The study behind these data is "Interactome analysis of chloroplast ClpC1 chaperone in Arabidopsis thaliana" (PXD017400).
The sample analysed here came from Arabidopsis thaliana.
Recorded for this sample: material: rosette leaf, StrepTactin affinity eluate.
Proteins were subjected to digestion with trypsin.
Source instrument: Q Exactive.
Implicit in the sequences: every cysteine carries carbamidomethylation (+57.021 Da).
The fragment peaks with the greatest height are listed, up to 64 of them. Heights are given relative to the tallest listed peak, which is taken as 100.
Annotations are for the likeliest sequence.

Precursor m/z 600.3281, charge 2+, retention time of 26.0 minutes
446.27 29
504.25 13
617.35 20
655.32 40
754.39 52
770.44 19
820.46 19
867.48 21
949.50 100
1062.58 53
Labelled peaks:
ion	m/z
b5	655.32
b6	754.39
y7	820.46
b7	867.48
y8	949.50
y9	1062.58
Suggested sequence: HIEFQVLADK - very high
Molecular formula: C55H86N14O16; Monoisotopic mass: 1198.6346 Da; Error: +5.9 ppm; Bond coverage: 6 of 9; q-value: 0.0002